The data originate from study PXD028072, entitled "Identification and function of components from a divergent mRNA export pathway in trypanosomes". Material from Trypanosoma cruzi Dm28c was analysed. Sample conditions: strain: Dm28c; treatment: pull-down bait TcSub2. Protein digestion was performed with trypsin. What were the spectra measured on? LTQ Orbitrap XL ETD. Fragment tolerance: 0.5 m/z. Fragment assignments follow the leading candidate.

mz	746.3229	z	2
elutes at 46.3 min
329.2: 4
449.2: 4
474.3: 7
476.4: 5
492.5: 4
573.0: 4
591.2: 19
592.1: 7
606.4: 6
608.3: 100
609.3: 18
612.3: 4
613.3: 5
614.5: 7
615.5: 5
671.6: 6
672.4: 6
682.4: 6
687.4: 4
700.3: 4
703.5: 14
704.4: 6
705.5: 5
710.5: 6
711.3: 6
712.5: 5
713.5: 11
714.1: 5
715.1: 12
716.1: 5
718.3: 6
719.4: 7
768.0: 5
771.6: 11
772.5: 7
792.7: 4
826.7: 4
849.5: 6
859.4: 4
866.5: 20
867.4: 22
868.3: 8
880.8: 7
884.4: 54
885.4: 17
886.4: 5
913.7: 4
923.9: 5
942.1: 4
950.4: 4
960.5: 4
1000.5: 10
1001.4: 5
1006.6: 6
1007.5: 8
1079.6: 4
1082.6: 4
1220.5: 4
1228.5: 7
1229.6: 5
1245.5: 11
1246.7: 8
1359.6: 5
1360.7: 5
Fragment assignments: 608.3 [y5], 771.6 [y6], 1000.5 [y8], 1220.5 [y10], 329.2 [b4], 606.4 [b6], 884.4 [b8], 1082.6 [b10], 1245.5 [b11], 1359.6 [b12], 591.2 [y5-NH3], 474.3 [b5-H2O], 703.5 [b7-H2O], 866.5 [b8-H2O], 867.4 [b8-NH3], 1228.5 [b11-NH3], 592.1 [y5-NH3 iso1], 609.3 [y5 iso1], 772.5 [y6 iso1], 885.4 [b8 iso1], 1001.4 [y8 iso1], 1229.6 [b11-NH3 iso1], 1246.7 [b11 iso1], 1360.7 [b12 iso1]
Plausible peptides:
1) TAVGYNDYPTYNN - firm
Modified residues: none | Chemical formula: C66H90N16O24 | Calculated mass: 1490.6314 Da | Intensity explained: 62% | Backbone bonds with an ion: 9 of 12 | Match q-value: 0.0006 | Protein match: Prostaglandin F2alpha synthase (TCDM_00059, V5BT91) | Species: Trypanosoma cruzi | Observed mass: 1490.631 Da | Order not shown by the fragments: T1-V3, P9-T10